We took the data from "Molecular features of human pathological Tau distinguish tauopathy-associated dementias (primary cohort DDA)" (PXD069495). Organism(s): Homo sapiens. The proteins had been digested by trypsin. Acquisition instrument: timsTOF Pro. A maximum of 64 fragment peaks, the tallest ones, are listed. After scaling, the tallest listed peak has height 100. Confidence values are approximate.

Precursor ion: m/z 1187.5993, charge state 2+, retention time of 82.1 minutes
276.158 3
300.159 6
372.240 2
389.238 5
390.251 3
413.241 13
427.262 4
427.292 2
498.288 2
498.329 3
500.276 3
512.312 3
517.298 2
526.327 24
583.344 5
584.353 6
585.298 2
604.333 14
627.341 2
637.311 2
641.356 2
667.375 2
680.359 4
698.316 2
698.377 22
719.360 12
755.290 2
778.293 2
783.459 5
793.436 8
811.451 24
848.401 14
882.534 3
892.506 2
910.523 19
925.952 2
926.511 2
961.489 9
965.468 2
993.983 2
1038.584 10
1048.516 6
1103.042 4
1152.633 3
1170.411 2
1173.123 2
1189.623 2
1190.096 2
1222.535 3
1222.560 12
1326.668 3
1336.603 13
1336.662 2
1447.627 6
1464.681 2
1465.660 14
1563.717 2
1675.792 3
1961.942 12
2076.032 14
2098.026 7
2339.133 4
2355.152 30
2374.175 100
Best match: AVELLGDIVQNC[Propionamide]SLEDSQIEK - firm
Mods: propionamide on C12
Formula: C100H168N26O38S
Calculated monoisotopic mass: 2373.1734 Da
Mass error: +4.5 ppm
Share of listed intensity explained: 74%
Cleavages seen: 17 of 20
From protein: Cytochrome b-c1 complex subunit 1, mitochondrial (UQCRC1, P31930)
Protein's organism: Homo sapiens
Neutral mass: 2373.184 Da
What each peak is:
276.158 3 y2
300.159 6 b3
372.240 2 ?
389.238 5 y3
390.251 3 ?
413.241 13 b4
427.262 4 ?
427.292 2 ?
498.288 2 ?
498.329 3 a5
500.276 3 y4-NH3
512.312 3 ?
517.298 2 y4
526.327 24 b5
583.344 5 b6
584.353 6 ?
585.298 2 ?
604.333 14 y5
627.341 2 ?
637.311 2 ?
641.356 2 ?
667.375 2 ?
680.359 4 b7-H2O
698.316 2 ?
698.377 22 b7
719.360 12 y6
755.290 2 ?
778.293 2 ?
783.459 5 a8
793.436 8 b8-H2O
811.451 24 b8
848.401 14 y7
882.534 3 a9
892.506 2 b9-H2O
910.523 19 b9
925.952 2 ?
926.511 2 ?
961.489 9 y8
965.468 2 ?
993.983 2 ?
1038.584 10 b10
1048.516 6 y9
1103.042 4 ?
1152.633 3 b11
1170.411 2 ?
1173.123 2 ?
1189.623 2 ?
1190.096 2 ?
1222.535 3 ?
1222.560 12 y10
1326.668 3 b12
1336.603 13 y11
1336.662 2 ?
1447.627 6 y12-NH3
1464.681 2 y12
1465.660 14 ?
1563.717 2 y13
1675.792 3 ?
1961.942 12 y17
2076.032 14 ?
2098.026 7 ?
2339.133 4 ?
2355.152 30 ?
2374.175 100 precursor